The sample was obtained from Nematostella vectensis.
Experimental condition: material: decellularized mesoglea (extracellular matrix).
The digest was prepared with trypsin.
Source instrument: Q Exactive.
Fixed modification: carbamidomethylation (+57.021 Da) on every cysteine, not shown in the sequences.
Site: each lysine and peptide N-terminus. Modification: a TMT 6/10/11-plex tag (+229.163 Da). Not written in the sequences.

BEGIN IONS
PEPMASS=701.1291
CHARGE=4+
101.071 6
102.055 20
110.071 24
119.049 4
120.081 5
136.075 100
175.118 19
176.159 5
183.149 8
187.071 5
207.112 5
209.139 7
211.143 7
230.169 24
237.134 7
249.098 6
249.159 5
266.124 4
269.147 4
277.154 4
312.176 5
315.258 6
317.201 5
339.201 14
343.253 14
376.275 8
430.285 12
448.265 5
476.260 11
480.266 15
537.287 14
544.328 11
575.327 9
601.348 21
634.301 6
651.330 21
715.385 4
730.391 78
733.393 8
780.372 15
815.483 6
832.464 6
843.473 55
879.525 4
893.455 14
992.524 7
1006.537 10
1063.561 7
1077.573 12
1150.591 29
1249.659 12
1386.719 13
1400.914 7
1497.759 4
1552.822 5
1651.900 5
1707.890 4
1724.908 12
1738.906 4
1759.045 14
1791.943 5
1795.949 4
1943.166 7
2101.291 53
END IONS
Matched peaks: immonium Q = 101.071 | immonium E = 102.055 | immonium H = 110.071 | immonium Y = 136.075 | y1 = 175.118 | int PL-28 = 183.149 | int GE = 187.071 | int HV-28 = 209.139 | int PL = 211.143 | cleaved tag = 230.169 | int HV = 237.134 | int LY-28 = 249.159 | int QH = 266.124 | y5^2+ = 269.147 | int LY = 277.154 | y2 = 312.176 | b1 = 317.201 | int PLQ = 339.201 | b2 = 430.285 | int PLQH = 476.260 | y4 = 480.266 | y5 = 537.287 | b3 = 544.328 | int PLQHV = 575.327 | b4 = 601.348 | y6-17 = 634.301 | y6 = 651.330 | b5 = 730.391 | y7 = 780.372 | a6 = 815.483 | b6 = 843.473 | y8 = 893.455 | y9 = 992.524 | b7 = 1006.537 | y10 = 1063.561 | b8 = 1077.573 | y11 = 1150.591 | y12 = 1249.659 | y13 = 1386.719 | y14-17 = 1497.759 | b12 = 1552.822 | b13 = 1651.900 | y16-17 = 1707.890 | y16 = 1724.908 | b15-18 = 1791.943 | y17 = 1795.949
Call: SINGELYAPLQHVSAVLENGPAHR
Match confidence: 99%
PTMs: only the fixed ones | Formula: C121[13C]4H198N35[15N]O37 | Monoisotopic mass: 2800.4823 Da | Matched intensity: 81% | Residues the ladder does not order: P9-Q11, P21-A22